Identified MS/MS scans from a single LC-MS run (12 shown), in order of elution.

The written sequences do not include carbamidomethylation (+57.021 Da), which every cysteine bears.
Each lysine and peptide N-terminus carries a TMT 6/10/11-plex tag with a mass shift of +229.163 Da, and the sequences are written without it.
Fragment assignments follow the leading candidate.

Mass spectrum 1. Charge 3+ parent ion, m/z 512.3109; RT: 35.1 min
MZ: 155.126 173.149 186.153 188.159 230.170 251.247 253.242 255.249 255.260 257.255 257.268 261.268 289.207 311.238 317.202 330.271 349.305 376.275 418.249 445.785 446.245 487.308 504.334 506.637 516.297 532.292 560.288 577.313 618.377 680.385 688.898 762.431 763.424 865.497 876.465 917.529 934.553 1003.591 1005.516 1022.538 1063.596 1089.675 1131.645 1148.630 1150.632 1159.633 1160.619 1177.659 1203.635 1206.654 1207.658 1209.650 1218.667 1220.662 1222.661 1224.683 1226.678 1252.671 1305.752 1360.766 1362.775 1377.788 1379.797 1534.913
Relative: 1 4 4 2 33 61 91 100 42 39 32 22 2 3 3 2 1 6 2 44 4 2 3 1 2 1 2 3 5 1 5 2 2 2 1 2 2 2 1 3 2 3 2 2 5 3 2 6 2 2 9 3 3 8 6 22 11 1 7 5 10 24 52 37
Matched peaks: 376.275: y1 | 504.334: y2 | 618.377: y3 | 1089.675: y5 | 317.202: b1 | 446.245: b2 | 560.288: b3 | 516.297: b5++ | 487.308: y2-NH3 | 289.207: a1 | 418.249: a2 | 532.292: a3 | 506.637: precursor-NH3+++ | 1534.913: precursor | 230.170: intact tag
Proposed peptide: SENKNQK
Probability correct: 90%

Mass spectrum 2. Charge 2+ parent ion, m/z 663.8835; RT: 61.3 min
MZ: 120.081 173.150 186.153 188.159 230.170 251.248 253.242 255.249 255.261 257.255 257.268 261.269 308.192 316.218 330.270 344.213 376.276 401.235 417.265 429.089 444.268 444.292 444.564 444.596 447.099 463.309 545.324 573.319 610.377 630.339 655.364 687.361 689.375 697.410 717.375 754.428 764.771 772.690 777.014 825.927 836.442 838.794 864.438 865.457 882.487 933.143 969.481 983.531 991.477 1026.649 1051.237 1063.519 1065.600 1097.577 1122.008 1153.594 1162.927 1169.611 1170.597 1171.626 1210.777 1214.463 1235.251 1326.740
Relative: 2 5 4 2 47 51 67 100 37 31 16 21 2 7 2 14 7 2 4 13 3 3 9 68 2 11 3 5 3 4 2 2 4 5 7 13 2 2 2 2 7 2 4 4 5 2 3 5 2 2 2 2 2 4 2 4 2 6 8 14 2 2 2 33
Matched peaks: 376.276: y1 | 610.377: y3 | 697.410: y4 | 882.487: y6 | 983.531: y7 | 344.213: b1 | 630.339: b4 | 717.375: b5 | 865.457: y6-NH3 | 316.218: a1 | 417.265: a2 | 689.375: a5 | 655.364: precursor-NH3++ | 1326.740: precursor | 230.170: intact tag
Proposed peptide: NTNASHPK
Probability correct: 90%

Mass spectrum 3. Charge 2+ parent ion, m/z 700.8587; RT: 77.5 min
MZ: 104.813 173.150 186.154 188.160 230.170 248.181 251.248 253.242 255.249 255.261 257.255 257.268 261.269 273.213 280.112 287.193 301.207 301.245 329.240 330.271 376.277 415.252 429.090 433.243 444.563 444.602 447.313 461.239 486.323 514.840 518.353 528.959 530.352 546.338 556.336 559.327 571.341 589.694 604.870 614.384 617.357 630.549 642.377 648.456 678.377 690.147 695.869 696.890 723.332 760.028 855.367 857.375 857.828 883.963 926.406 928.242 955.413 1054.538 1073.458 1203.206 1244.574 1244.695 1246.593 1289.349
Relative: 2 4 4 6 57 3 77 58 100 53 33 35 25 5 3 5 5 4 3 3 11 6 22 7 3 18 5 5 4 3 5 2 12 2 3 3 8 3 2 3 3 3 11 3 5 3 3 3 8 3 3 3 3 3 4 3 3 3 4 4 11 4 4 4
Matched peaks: 376.277: y1 | 447.313: y2 | 518.353: y3 | 678.377: y4 | 301.207: b1 | 461.239: b2 | 723.332: b4 | 273.213: a1 | 433.243: a2 | 230.170: intact tag
Proposed peptide: ACFDCAAK
Probability correct: 90%

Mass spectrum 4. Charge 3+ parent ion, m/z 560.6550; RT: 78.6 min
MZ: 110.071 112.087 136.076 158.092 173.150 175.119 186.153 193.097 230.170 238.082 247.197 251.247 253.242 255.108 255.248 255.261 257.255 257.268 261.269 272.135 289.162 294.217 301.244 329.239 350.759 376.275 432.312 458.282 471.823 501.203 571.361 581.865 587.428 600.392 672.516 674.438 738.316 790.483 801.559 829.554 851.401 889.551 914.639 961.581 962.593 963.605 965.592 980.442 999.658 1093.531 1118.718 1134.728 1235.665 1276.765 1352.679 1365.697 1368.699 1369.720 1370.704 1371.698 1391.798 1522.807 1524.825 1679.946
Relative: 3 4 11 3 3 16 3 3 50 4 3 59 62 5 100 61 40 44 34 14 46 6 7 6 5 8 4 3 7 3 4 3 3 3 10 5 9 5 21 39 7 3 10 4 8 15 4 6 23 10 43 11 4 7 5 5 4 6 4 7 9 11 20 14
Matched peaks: 175.119: y1 | 289.162: y2 | 738.316: y6 | 851.401: y7 | 980.442: y8 | 1093.531: y9 | 587.428: b1 | 294.217: b1++ | 350.759: b2++ | 829.554: b3 | 471.823: b4++ | 999.658: b5 | 581.865: b6++ | 1276.765: b7 | 1391.798: b8 | 158.092: y1-NH3 | 272.135: y2-NH3 | 501.203: y4-NH3 | 672.516: a2 | 801.559: a3 | 1679.946: precursor | 112.087: R-NH3 immonium | 136.076: Y immonium | 230.170: intact tag
Proposed peptide: KLEIGYNDNR
Probability correct: 99%

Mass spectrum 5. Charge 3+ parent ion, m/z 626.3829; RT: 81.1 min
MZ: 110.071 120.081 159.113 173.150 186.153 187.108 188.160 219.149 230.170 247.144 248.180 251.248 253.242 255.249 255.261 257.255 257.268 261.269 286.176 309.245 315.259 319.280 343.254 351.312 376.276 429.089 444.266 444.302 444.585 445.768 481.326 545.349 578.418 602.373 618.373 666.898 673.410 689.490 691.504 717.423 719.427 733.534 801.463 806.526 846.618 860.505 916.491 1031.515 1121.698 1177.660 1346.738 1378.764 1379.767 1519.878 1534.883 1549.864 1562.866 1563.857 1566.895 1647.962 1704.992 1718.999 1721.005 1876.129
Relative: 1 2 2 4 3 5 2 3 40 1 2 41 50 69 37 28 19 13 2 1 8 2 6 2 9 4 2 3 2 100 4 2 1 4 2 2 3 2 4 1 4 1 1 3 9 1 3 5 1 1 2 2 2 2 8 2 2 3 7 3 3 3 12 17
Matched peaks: 376.276: y1 | 733.534: y2 | 846.618: y3 | 481.326: y4++ | 666.898: y8++ | 717.423: y9++ | 1534.883: y10 | 343.254: b1 | 444.302: b2 | 545.349: b3 | 602.373: b4 | 673.410: b5 | 801.463: b6 | 916.491: b7 | 1031.515: b8 | 315.259: a1 | 230.170: intact tag
Proposed peptide: ITTGAQDDLKK
Probability correct: 90%

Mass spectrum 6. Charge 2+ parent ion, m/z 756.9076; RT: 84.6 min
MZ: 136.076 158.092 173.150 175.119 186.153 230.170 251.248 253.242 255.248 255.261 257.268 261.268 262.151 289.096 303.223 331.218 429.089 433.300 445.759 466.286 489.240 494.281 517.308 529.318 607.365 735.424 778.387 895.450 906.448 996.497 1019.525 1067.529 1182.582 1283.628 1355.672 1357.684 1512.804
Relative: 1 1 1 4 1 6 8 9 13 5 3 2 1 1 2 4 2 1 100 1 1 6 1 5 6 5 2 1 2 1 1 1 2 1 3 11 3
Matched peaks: 175.119: y1 | 262.151: y2 | 517.308: y5 | 778.387: y7 | 906.448: y8 | 1019.525: y9 | 1182.582: y10 | 331.218: b1 | 494.281: b2 | 607.365: b3 | 735.424: b4 | 895.450: b5 | 996.497: b6 | 1067.529: b7 | 158.092: y1-NH3 | 303.223: a1 | 466.286: a2 | 1512.804: precursor | 136.076: Y immonium | 230.170: intact tag
Proposed peptide: TYIQCTAAISR
Probability correct: 99%

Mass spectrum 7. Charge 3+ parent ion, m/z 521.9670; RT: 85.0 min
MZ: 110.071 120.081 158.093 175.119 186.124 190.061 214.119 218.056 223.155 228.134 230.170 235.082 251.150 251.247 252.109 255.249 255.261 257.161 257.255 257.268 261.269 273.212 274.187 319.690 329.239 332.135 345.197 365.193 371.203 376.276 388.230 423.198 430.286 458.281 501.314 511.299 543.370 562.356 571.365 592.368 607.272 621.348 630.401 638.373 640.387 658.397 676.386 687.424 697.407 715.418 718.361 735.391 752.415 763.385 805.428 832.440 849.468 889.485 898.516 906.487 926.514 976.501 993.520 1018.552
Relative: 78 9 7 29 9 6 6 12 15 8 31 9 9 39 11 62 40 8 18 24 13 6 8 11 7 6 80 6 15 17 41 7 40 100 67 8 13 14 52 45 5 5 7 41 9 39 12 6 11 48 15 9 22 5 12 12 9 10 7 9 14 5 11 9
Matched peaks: 175.119: y1 | 274.187: y2 | 388.230: y3 | 501.314: y4 | 638.373: y5 | 319.690: y5++ | 752.415: y6 | 849.468: y7 | 906.487: y8 | 993.520: y9 | 345.197: b1 | 458.281: b2 | 571.365: b3 | 658.397: b4 | 715.418: b5 | 926.514: b7 | 158.093: y1-NH3 | 257.161: y2-NH3 | 371.203: y3-NH3 | 621.348: y5-NH3 | 735.391: y6-NH3 | 832.440: y7-NH3 | 976.501: y9-NH3 | 640.387: b4-H2O | 697.407: b5-H2O | 430.286: a2 | 543.370: a3 | 630.401: a4 | 687.424: a5 | 898.516: a7 | 186.124: internal NV-CO | 214.119: internal NV | 223.155: internal HI-CO | 228.134: internal IN | 251.150: internal HI | 252.109: internal NH | 365.193: internal NHI | 110.071: H immonium | 230.170: intact tag
Proposed peptide: DLLSGPNHINVR
Probability correct: 99%

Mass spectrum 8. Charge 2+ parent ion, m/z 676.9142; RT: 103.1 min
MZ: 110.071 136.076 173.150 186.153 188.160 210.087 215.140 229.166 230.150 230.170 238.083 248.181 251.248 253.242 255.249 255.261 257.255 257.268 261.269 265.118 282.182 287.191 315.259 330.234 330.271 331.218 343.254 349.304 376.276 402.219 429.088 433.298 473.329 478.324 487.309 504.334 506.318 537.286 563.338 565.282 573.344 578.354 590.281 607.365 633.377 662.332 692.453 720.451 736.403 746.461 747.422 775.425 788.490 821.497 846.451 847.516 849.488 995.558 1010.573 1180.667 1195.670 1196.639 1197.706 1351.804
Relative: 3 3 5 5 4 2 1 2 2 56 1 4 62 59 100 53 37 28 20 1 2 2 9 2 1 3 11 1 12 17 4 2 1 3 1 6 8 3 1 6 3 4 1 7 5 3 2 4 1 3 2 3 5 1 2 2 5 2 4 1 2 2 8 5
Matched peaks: 376.276: y1 | 504.334: y2 | 633.377: y3 | 746.461: y4 | 847.516: y5 | 1010.573: y6 | 343.254: b1 | 506.318: b2 | 607.365: b3 | 720.451: b4 | 849.488: b5 | 487.309: y2-NH3 | 315.259: a1 | 478.324: a2 | 692.453: a4 | 821.497: a5 | 136.076: Y immonium | 230.170: intact tag
Proposed peptide: LYTLEQK
Probability correct: 90%
Likely interfering peptide: GDYPLAMK/2 at m/z 676.89, with 402.219: b2 | 565.282: b3 | 578.354: y3 | 662.332: b4 | 788.490: y5 | 846.451: b6

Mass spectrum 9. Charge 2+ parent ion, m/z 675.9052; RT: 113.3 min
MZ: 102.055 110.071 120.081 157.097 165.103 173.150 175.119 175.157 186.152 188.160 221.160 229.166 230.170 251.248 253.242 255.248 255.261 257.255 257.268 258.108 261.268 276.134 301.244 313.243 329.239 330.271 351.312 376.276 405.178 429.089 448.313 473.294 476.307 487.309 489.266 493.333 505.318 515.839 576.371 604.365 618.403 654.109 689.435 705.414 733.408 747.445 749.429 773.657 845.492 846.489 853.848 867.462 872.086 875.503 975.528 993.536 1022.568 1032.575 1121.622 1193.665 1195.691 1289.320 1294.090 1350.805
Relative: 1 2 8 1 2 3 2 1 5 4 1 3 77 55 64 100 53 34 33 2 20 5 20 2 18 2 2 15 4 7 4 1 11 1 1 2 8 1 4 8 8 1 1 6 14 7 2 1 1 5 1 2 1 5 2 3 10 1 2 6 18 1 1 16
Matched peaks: 376.276: y1 | 505.318: y2 | 618.403: y3 | 747.445: y4 | 875.503: y5 | 1022.568: y6 | 329.239: b1 | 476.307: b2 | 604.365: b3 | 733.408: b4 | 846.489: b5 | 975.528: b6 | 487.309: y2-H2O | 301.244: a1 | 448.313: a2 | 576.371: a3 | 705.414: a4 | 1350.805: precursor | 405.178: internal FQE | 102.055: E immonium | 120.081: F immonium | 230.170: intact tag
Proposed peptide: VFQELEK
Probability correct: 99%

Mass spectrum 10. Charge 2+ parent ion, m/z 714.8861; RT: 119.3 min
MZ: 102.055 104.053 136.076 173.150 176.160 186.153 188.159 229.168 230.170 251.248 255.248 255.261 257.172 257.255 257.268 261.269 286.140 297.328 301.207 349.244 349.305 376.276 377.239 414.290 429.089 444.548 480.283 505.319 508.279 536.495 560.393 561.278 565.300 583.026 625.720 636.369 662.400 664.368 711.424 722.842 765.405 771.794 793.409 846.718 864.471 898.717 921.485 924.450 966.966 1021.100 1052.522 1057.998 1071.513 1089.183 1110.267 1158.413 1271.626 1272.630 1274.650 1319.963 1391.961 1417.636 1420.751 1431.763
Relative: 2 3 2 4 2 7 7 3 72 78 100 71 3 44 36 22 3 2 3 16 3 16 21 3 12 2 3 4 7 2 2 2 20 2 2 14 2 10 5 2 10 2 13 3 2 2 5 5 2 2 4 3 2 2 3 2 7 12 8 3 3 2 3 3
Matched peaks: 376.276: y1 | 505.319: y2 | 765.405: y4 | 864.471: y5 | 921.485: y6 | 1052.522: y7 | 377.239: b1 | 508.279: b2 | 565.300: b3 | 664.368: b4 | 793.409: b5 | 924.450: b6 | 349.244: a1 | 480.283: a2 | 636.369: a4 | 286.140: internal GVE | 102.055: E immonium | 104.053: M immonium | 230.170: intact tag
Proposed peptide: FMGVEMEK
Probability correct: 99%

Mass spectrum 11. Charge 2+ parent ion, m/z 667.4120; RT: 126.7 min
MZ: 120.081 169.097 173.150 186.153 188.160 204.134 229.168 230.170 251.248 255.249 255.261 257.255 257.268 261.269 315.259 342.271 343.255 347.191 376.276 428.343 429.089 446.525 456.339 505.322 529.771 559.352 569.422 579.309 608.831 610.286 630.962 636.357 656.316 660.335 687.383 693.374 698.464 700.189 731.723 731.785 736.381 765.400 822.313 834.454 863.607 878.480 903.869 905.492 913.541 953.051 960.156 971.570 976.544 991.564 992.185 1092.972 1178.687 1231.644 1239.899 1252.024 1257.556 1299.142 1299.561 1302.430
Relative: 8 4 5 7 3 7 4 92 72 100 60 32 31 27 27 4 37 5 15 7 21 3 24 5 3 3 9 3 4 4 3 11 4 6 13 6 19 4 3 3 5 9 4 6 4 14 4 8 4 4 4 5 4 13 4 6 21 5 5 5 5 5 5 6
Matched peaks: 376.276: y1 | 505.322: y2 | 636.357: y3 | 765.400: y4 | 878.480: y5 | 991.564: y6 | 343.255: b1 | 456.339: b2 | 569.422: b3 | 698.464: b4 | 315.259: a1 | 428.343: a2 | 230.170: intact tag
Proposed peptide: IILEMEK
Probability correct: 99%

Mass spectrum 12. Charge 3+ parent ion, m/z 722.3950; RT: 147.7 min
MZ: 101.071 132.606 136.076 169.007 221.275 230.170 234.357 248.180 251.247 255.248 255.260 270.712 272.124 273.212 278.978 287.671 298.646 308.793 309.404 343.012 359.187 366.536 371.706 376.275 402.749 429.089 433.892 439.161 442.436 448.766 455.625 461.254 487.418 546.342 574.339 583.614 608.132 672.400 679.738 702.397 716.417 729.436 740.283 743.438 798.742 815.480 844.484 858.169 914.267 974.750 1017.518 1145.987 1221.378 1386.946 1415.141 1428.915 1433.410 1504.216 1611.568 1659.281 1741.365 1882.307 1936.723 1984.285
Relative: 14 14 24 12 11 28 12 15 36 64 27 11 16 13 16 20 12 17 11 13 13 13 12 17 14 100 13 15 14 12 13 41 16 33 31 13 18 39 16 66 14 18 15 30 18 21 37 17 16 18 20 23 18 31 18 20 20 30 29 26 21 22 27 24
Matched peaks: 672.400: y6 | 743.438: y7 | 844.484: y8 | 461.254: b3 | 574.339: b4 | 702.397: b5 | 815.480: b6 | 546.342: a4 | 272.124: internal PSS | 101.071: Q immonium | 136.076: Y immonium | 230.170: intact tag
Proposed peptide: GSSLQLEYDVTAPSSLLR
Probability correct: 90%

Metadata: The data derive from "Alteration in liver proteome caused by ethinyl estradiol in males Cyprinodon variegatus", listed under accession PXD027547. The sample was prepared from Cyprinodon variegatus. Sample details: run type: fraction series; material: liver; sex: male; TMT mix: 5 ethinyl estradiol 100 ng/L pools and 5 solvent control (DMSO) pools; time: 7 days exposure. The proteins were cleaved with trypsin. Mass spectrometer: LTQ Orbitrap Elite.